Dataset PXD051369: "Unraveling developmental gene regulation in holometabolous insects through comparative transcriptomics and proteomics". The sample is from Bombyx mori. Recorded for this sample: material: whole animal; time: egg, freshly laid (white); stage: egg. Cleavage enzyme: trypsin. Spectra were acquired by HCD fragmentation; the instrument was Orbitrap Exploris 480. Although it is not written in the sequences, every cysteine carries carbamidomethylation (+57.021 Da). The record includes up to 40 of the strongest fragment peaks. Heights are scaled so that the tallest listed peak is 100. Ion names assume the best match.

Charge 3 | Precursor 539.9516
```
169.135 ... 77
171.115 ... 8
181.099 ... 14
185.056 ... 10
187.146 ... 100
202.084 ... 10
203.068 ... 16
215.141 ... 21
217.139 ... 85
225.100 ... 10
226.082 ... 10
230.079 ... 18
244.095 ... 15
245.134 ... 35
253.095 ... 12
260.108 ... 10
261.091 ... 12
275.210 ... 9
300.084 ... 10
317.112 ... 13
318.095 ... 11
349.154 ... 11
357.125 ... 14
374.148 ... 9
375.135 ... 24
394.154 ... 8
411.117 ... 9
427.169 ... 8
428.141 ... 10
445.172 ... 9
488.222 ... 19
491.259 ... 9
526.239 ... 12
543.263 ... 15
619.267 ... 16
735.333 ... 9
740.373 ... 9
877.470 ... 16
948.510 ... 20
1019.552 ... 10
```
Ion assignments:
275.21  y2 +KK
877.47  y8
948.51  y9 +A
1019.55  y10 +A
215.14  b2 +TL
187.15  a2
Possible sequences: {"TLEGPTAATDDATVKK": "high"}
Formula: C68H116N18O27
Calculated mass: 1616.8257 Da
Share of listed intensity explained: 24%
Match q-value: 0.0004
From protein: Tetratricopeptide SHNi-TPR domain-containing protein (A0A8R2ALJ9)
Position in protein: 296-311
Order not shown by the fragments: T1-L2, E3-T6, T9-V14